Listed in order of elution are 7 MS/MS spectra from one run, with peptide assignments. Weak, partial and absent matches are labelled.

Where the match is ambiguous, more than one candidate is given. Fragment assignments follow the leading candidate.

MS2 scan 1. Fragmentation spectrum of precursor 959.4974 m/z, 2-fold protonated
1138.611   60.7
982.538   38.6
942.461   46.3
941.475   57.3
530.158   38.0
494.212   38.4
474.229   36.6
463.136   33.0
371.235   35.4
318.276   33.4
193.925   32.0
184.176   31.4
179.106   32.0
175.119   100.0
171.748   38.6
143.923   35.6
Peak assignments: [(175.119, "y1 +R"), (371.235, "y3 +PV"), (982.538, "y9"), (1138.611, "y11 +GV"), (494.212, "b6")]
Proposed peptides:
1. AGNGHGALTGVGSLQPEPVR as its M+1 isotope - low
2. AGN(deam)GHGALTGVGSLQPEPVR - very low
Precursor neutral mass: 1916.980 Da (M+1 peak)

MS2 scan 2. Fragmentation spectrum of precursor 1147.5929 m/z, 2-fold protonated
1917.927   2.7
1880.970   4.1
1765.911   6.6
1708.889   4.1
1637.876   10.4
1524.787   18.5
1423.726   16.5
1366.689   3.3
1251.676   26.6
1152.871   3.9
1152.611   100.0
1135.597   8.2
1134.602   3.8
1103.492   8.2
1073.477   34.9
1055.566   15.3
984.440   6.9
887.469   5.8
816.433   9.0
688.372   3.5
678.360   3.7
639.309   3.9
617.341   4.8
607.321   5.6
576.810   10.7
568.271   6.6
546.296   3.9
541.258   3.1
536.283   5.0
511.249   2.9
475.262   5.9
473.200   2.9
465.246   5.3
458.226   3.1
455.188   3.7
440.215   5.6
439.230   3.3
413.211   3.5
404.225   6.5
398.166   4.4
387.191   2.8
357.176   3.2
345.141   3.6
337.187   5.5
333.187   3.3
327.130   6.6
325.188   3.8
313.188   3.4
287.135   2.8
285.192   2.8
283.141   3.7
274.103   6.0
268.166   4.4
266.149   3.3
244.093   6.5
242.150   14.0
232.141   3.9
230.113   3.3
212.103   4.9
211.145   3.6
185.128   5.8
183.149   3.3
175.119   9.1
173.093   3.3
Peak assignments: [(175.119, "y1 +R"), (232.141, "y2 +G"), (333.187, "y3 +T"), (404.225, "y4 +A"), (475.262, "y5 +A"), (546.296, "y6 +A"), (617.341, "y7 +A"), (688.372, "y8 +A"), (816.433, "y10 +GA"), (887.469, "y11 +A"), (1055.566, "y13 +PA"), (1152.611, "y14 +P"), (576.810, "y14^2"), (1251.676, "y15 +V"), (1366.689, "y16 +D"), (1423.726, "y17 +G"), (1524.787, "y18 +T"), (1637.876, "y19 +L"), (1708.889, "y20 +A"), (1765.911, "y21 +G"), (1880.970, "y22 +N(deam)"), (185.128, "b2 +AL"), (242.150, "b3 +G"), (313.188, "b4 +A"), (1134.602, "y14-H2O"), (1135.597, "y14-NH3"), (511.249, "b6-H2O"), (568.271, "b7-H2O"), (639.309, "b8-H2O"), (285.192, "a4"), (173.093, "int(AT)"), (212.103, "int(GAT-H2O)"), (230.113, "int(GAT)"), (244.093, "int(N(deam)GA)"), (266.149, "int(PPA)"), (274.103, "int(TN(deam)G)"), (337.187, "int(PPAA)"), (345.141, "int(GATN(deam))"), (357.176, "int(N(deam)GAL)"), (439.230, "int(PAAGAA)"), (465.246, "int(PPAAGA)")]
Proposed peptides:
1. ALGATN(deam)GALTGDVPPAAGAAAAAATGR - high
Elemental formula: C96H160N30O35
Precursor neutral mass: 2293.171 Da

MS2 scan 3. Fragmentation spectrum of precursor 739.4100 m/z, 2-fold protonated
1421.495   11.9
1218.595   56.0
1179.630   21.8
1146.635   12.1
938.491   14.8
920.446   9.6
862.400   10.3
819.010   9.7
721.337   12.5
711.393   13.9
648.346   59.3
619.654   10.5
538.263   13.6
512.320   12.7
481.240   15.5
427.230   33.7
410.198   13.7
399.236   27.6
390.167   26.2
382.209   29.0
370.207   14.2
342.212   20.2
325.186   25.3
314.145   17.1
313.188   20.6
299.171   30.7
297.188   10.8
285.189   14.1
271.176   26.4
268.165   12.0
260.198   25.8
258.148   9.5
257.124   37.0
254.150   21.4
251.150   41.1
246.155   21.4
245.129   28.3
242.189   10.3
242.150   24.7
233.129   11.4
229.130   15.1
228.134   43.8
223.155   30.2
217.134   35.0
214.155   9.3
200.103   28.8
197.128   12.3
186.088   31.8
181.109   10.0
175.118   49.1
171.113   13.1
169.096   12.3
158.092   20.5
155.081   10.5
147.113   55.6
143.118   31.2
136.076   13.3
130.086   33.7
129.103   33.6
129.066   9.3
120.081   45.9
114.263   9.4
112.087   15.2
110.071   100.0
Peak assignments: [(147.113, "y1 +K"), (260.198, "y2 +L"), (938.491, "y9"), (1179.630, "y12 +AGI"), (171.113, "b2 +LG"), (228.134, "b3 +G"), (299.171, "b4 +A"), (370.207, "b5 +A"), (427.230, "b6 +G"), (129.103, "y1-H2O"), (130.086, "y1-NH3"), (143.118, "a2"), (271.176, "a4"), (342.212, "a5"), (399.236, "a6"), (186.088, "int(GGA)"), (200.103, "int(GAA)"), (242.150, "int(AGI)"), (257.124, "int(GGAA)"), (313.188, "int(IAQ)")]
Proposed peptides:
1. LGGAAGIAQALGTDLK + a sodium ion in place of a proton (+21.982 Da) (site open) - high
Precursor neutral mass: 1476.805 Da

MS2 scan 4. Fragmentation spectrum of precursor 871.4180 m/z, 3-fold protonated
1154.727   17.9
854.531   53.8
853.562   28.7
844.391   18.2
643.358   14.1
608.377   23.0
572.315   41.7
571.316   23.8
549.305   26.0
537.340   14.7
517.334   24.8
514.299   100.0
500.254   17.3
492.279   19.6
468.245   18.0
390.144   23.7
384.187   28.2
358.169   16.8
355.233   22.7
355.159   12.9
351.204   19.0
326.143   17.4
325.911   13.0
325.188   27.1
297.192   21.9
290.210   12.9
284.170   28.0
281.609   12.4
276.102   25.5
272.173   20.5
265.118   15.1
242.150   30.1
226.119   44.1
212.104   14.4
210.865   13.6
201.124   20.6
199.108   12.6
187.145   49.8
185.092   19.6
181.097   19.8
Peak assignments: [(284.170, "y2 +HK"), (500.254, "y4 +SE"), (844.391, "y7 +SEQ"), (276.102, "b2 +M(ox)Q"), (390.144, "b3 +N"), (212.104, "b2-CH4SO")]
Proposed peptides:
1. M(ox)QNLAPGAVYTLDEFVSEQSEHK as its M+3 isotope - low
Precursor neutral mass: 2611.232 Da (M+3 peak)

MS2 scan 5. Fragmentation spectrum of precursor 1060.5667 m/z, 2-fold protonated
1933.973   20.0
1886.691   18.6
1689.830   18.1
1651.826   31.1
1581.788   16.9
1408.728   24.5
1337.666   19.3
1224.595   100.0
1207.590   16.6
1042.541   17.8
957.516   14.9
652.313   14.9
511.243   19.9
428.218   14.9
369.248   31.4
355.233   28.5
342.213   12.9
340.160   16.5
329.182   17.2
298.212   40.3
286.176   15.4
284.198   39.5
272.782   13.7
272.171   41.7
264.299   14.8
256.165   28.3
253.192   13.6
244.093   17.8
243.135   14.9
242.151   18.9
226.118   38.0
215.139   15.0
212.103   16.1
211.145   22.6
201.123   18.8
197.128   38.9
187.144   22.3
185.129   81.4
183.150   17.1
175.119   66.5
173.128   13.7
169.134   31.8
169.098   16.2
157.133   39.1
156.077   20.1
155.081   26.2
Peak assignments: [(175.119, "y1 +R"), (1224.595, "y11"), (1337.666, "y12 +L"), (1408.728, "y13 +A"), (1651.826, "y16 +AGD"), (185.129, "b2 +LA"), (298.212, "b3 +L"), (369.248, "b4 +A"), (1207.590, "y11-NH3"), (157.133, "a2"), (242.151, "int(AVA)"), (244.093, "int(AGD)"), (256.165, "int(ALA)"), (284.198, "int(LAV)"), (340.160, "int(PGNA)"), (355.233, "int(ALAV)")]
Proposed peptides:
1. LALAVAGDALPGNAYLSFAER as its M+1 isotope - high
Elemental formula: C96H151N25O29
Precursor neutral mass: 2119.119 Da (M+1 peak)

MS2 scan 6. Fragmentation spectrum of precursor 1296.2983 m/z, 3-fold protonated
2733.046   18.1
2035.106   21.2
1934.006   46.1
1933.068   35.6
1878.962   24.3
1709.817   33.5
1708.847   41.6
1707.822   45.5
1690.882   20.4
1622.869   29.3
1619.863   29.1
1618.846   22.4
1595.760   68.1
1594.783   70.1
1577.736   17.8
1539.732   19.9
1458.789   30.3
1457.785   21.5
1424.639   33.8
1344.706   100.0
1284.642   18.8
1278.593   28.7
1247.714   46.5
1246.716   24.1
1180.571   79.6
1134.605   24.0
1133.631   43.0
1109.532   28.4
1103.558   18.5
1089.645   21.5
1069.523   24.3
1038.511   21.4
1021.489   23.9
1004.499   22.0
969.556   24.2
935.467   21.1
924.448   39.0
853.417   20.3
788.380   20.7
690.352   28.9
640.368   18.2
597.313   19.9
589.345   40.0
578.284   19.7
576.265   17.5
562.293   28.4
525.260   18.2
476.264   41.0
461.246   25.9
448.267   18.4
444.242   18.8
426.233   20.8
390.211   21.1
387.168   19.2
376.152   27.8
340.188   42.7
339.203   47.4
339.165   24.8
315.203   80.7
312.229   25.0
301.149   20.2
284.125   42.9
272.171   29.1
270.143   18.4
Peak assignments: [(390.211, "y3 +SQR"), (461.246, "y4 +A"), (562.293, "y5 +T"), (690.352, "y6 +Q"), (853.417, "y7 +Y"), (924.448, "y8 +A"), (1109.532, "y10 +AN"), (1180.571, "y11 +A"), (1424.639, "y13 +ED"), (1707.822, "y16 +LGL"), (301.149, "b3 +GKD"), (1278.593, "b12"), (1577.736, "y15-NH3"), (284.125, "b3-NH3"), (340.188, "int(PLE)")]
Proposed peptides:
1. GKDTLTYMAAPEGM(ox)PLEGQAVLGLEDAANAYQTASQR as its M+3 isotope - moderate
2. GKDTLTYM(ox)AAPEGMPLEGQAVLGLEDAANAYQTASQR as its M+3 isotope - very low
Precursor neutral mass: 3885.873 Da (M+3 peak)

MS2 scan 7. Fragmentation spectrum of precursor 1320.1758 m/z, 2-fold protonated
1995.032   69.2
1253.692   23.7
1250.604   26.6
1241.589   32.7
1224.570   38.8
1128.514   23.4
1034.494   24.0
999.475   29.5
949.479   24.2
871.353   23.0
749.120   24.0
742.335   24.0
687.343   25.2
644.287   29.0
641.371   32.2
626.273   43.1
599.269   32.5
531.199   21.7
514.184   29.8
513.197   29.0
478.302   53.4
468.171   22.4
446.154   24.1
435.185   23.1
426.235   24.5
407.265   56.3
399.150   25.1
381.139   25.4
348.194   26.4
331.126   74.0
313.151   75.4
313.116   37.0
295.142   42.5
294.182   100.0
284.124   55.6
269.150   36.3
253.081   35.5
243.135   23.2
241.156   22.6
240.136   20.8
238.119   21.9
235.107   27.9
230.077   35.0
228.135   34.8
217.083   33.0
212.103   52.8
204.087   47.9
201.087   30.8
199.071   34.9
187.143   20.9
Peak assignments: [(294.182, "y2 +FK"), (407.265, "y3 +L"), (478.302, "y4 +A"), (641.371, "y5 +Y"), (1253.692, "y10"), (1995.032, "y17"), (201.087, "b2 +EA"), (531.199, "b5 +TDN"), (644.287, "b6 +L"), (999.475, "b18^2"), (284.124, "b3-H2O"), (399.150, "b4-H2O"), (513.197, "b5-H2O"), (514.184, "b5-NH3"), (626.273, "b6-H2O"), (295.142, "int(PNT-H2O)"), (313.116, "int(TDN-H2O)"), (313.151, "int(PNT)"), (331.126, "int(TDN)"), (348.194, "int(LYA)"), (426.235, "int(LPNT)"), (446.154, "int(SNDE)")]
Proposed peptides:
1. EATDNLPNTLSNDEKLELYALFK as its M+1 isotope - high
Elemental formula: C117H184N28O41
Precursor neutral mass: 2638.337 Da (M+1 peak)

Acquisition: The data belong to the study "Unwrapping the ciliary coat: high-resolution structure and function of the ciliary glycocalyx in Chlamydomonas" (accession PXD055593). The sample was obtained from Chlamydomonas reinhardtii. The study characterises the ciliary glycocalyx of Chlamydomonas reinhardtii, whose main component is the mucin-like glycoprotein FMG1B, using cryo-EM, cryo-ET and proteomics, and compares wild type with fmg1b and fmg1a-fmg1b mutants. The runs deposited here are in-source CID LC-MS/MS analyses of isolated cilia from the wild-type strain, used to identify N-glycosites of FMG1B. For digestion, trypsin was used. Acquired on Q Exactive HF with HCD.